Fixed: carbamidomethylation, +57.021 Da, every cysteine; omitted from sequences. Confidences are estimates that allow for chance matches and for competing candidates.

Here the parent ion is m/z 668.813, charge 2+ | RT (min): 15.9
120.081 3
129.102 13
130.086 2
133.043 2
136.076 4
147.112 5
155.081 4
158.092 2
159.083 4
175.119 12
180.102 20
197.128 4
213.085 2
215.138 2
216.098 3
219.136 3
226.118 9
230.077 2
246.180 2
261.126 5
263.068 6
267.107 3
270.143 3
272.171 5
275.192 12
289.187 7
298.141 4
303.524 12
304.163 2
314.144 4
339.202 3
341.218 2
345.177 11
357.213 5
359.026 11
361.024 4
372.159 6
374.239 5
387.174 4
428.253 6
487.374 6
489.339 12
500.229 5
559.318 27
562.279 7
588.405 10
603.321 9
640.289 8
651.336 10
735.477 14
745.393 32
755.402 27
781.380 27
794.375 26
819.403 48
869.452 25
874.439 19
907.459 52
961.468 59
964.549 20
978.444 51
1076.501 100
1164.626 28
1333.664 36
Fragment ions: y1 (147.112), y2 (246.180), y3 (374.239), y5 (559.318), y6 (745.393), y7 (874.439), y8 (961.468), y9 (1076.501), b2 (261.126), y1-H2O (129.102), y1-NH3 (130.086), y3-NH3 (357.213), b2-CH4SO (197.128), int(GQQ) (314.144)
Proposed sequence: IM(ox)DSEWGQQVK
Confidence: 99%
Molecular formula: C57H89N15O20S | Monoisotopic mass: 1335.6129 Da | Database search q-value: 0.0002 | Protein: indole-3-glycerol-phosphate synthase (CHLRE_13g602350v5, A0A2K3D197) | Protein positions: 280-290 | Protein's organism: Chlamydomonas reinhardtii
Looks chimeric with: TAAENDFVTLKK, charge 2, m/z 668.86; its peaks: y4 (489.339), y5 (588.405), y6 (735.477), y8 (964.549), y10 (1164.626)

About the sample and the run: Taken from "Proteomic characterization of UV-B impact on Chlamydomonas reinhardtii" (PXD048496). Organism: Chlamydomonas reinhardtii. Recorded for this sample: material: cells, membrane-enriched pellet; treatment: UV-B; time: 16 h; medium: High Salt Medium. Digestion protease: trypsin. Instrument = Q Exactive HF.